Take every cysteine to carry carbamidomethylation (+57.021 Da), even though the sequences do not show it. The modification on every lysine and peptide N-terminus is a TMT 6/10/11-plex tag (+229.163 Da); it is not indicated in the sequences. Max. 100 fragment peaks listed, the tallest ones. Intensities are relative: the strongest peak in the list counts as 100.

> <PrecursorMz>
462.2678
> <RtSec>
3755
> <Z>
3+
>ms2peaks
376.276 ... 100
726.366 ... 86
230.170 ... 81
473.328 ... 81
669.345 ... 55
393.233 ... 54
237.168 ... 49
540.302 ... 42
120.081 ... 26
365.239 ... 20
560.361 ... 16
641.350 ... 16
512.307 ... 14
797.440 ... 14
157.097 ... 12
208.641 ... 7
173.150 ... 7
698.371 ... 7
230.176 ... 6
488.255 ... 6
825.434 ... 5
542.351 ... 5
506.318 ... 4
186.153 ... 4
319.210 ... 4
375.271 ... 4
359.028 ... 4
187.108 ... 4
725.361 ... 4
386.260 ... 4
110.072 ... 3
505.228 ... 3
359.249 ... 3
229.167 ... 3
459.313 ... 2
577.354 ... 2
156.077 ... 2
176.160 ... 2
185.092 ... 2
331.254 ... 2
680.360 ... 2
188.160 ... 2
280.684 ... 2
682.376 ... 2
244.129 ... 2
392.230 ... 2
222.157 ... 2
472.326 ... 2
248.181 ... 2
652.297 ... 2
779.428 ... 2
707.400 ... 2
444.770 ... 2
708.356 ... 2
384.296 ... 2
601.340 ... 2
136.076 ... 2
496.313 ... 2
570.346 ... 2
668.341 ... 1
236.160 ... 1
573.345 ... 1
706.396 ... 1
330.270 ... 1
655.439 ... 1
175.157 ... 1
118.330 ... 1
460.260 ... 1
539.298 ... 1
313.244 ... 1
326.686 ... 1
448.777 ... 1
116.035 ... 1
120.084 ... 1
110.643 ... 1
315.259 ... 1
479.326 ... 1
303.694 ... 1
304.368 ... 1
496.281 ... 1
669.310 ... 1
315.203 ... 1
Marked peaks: 376.28 [y_1 +K], 473.33 [y_2 +P], 237.17 [y_2(2+)], 560.36 [y_3 +S], 280.68 [y_3(2+)], 393.23 [b_1 +Y], 540.30 [b_2 +F], 669.35 [b_3 +E], 726.37 [b_4 +G], 825.43 [b_5 +V], 359.25 [y_1-17], 542.35 [y_3-18], 708.36 [b_4-18], 365.24 [a_1], 512.31 [a_2], 641.35 [a_3], 698.37 [a_4], 797.44 [a_5], 157.10 [int. GV], 185.09 [int. SP], 187.11 [int. VS], 244.13 [int. GVS], 120.08 [imm F], 136.08 [imm Y], 230.17 [whole tag]
ID: YFEGVSPK (99%)
Mods: only the fixed ones; Calculated mass: 1383.7804 Da; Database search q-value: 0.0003; Protein's organism: Homo sapiens; Neutral mass: 1383.782 Da; Residues the ladder does not order: none

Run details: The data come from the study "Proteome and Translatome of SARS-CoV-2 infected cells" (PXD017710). The sample was taken from Homo sapiens. Recorded for this sample: run type: fraction series; material: cells; fraction: 5. Digest: trypsin. The measurements used Q Exactive HF as the mass spectrometer and HCD for fragmentation.